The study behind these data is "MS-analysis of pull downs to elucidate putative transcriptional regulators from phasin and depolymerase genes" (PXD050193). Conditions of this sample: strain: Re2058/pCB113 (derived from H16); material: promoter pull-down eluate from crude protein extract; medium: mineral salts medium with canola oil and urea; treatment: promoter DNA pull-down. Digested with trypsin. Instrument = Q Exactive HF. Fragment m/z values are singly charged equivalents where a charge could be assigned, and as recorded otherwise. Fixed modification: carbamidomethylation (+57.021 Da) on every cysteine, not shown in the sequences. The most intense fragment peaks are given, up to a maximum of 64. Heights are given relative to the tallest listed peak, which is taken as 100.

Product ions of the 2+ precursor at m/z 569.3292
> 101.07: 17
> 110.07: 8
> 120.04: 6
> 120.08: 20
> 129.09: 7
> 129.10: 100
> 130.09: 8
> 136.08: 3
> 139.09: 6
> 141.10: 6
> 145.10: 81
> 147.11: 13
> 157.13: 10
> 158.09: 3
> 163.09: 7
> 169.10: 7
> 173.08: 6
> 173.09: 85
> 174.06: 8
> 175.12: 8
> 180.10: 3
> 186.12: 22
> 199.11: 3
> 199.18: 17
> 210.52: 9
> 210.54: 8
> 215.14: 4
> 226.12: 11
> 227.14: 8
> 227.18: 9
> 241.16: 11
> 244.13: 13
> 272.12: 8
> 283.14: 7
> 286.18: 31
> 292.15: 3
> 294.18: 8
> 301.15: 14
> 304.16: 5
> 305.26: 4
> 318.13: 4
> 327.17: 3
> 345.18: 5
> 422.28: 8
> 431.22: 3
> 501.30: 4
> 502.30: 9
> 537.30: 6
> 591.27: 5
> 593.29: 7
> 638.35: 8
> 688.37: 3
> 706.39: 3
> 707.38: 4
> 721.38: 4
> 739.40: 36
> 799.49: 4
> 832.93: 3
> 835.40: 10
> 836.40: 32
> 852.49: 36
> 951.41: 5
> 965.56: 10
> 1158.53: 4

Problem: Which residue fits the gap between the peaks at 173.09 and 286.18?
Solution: The residue mass of leucine or isoleucine (L/I) is 113.08, which matches the gap of 113.09.

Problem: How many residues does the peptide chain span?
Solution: The peptide is 10 residues long.

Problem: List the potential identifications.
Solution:
1. TAILTTDKFK (0.99)

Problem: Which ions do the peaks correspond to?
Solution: 147.11 = y1; 294.18 = y2; 422.28 = y3; 537.30 = y4; 638.35 = y5; 739.40 = y6; 852.49 = y7; 965.56 = y8; 173.09 = b2; 286.18 = b3; 129.10 = y1-18; 130.09 = y1-17; 721.38 = y6-18; 145.10 = a2; 199.18 = int. IL-28; 215.14 = int. LT; 227.18 = int. IL; 244.13 = int. DK; 318.13 = int. TTD; 327.17 = int. TDK-18; 345.18 = int. TDK; 431.22 = int. LTTD; 120.08 = immonium F

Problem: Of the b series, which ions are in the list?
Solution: b2 and b3.